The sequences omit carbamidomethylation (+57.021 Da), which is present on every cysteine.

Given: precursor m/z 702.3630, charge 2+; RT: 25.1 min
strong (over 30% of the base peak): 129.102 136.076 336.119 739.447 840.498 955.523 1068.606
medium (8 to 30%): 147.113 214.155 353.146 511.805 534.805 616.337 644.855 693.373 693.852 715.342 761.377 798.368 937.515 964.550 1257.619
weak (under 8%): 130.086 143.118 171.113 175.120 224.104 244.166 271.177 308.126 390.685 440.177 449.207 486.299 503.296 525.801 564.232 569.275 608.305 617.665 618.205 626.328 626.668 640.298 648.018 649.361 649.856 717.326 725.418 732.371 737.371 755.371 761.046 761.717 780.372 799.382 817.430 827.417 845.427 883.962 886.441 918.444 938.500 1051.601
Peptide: DGYIDTPRPLEK, confident, 99%
Modified residues: none
Precursor error: +1.6 ppm
Intensity explained: 65%
Cleavages seen: 8 of 11
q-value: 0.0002
Precursor neutral mass: 1402.711 Da
Order not shown by the fragments: P7-R8, P9-E11
Marked peaks:
y1	147.11
y4	486.30
y6	739.45
y7	840.50
y8	955.52
y9	1068.61
y9 2+	534.81
y10 2+	616.34
y11 2+	644.86
b3	336.12
b4	449.21
b5	564.23
b8	918.44
b11	1257.62
y1-H2O	129.10
y1-NH3	130.09
y8-H2O	937.52
y8-NH3	938.50
y9-H2O 2+	525.80
a3	308.13
parent-NH3 2+	693.85
imm Y	136.08

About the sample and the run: Cleaved with trypsin. Acquired on LTQ Orbitrap Elite with HCD.